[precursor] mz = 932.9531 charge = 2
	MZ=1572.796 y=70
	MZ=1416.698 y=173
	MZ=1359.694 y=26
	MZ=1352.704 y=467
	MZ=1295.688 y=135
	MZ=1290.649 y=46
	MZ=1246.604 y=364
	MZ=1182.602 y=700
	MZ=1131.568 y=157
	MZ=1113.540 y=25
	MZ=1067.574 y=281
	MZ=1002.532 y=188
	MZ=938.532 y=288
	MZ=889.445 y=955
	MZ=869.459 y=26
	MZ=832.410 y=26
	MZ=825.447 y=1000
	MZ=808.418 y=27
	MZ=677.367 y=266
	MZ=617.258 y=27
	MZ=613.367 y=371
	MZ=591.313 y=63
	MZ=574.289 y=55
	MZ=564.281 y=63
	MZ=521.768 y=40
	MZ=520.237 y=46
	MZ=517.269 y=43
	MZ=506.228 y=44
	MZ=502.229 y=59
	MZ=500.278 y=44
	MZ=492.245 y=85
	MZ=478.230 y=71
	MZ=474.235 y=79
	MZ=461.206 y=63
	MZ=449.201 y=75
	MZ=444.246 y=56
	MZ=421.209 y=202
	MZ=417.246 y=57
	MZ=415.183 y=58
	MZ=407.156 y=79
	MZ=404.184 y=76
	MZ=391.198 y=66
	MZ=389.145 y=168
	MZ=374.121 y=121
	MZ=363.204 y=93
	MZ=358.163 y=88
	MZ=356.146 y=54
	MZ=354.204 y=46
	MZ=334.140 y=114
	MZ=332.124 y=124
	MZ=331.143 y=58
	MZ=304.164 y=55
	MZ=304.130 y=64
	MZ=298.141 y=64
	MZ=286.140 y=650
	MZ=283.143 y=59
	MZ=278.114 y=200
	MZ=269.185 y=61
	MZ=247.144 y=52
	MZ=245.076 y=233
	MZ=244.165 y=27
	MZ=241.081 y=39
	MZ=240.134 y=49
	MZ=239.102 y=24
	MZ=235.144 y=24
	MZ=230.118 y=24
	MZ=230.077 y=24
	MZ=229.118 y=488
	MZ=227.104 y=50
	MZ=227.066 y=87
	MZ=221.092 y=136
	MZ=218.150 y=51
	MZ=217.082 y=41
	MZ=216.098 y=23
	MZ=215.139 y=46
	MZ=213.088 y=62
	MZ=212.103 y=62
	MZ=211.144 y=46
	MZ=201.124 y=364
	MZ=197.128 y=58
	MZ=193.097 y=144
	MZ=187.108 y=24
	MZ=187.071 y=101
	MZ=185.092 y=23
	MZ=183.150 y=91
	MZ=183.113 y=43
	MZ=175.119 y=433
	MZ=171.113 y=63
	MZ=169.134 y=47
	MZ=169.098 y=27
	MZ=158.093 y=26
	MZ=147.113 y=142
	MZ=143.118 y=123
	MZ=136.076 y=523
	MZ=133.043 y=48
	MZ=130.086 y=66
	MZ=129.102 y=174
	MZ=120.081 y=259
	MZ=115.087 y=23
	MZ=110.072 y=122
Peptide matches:
- VEGYGIDELPDLM[Oxidation]LER [almost certain, 99%]
Modifications: oxidation on M13; Calculated mass: 1863.8924 Da; Mass error: -0.4 ppm; Intensity explained: 66%; Cleavages seen: 13 of 15; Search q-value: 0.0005; Stretches of unproven order: V1-E2, P10-D11
Peak assignments: y(7)-CH4SO (825.447), y(7) (889.445), y(10)-CH4SO (1182.602), b(3) (286.140), Y immonium (136.076), b(2) (229.118), y(12)-CH4SO (1352.704), y(1) (175.119), y(5)-CH4SO (613.367), y(10) (1246.604), a(2) (201.124), y(8)-CH4SO (938.532), y(9)-CH4SO (1067.574), y(5) (677.367), a(4) (421.209), int. GYG (278.114), y(8) (1002.532), y(12) (1416.698), y(9) (1131.568), y(11)-CH4SO (1295.688), int. IDE (358.163), int. EGYG (407.156), b(4) (449.201), a(5) (478.230), y(14)-CH4SO (1572.796), int. GYGI (391.198), y(4) (564.281), int. GIDE (415.183), y(3) (417.246), y(2) (304.164), b(5) (506.228), y(1)-NH3 (158.093), y(11) (1359.694)

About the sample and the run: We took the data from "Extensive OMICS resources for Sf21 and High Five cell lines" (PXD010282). Species listed for the study: Spodoptera frugiperda and Trichoplusia ni. Conditions of this sample: strain: Sf21; material: cells; extract: tryptic peptides, high pH reversed-phase prefractionated; method: MaxQuant Andromeda peak list, HCD FTMS. The peptides result from digestion with trypsin. Note that fragments of known charge are reported as if singly charged.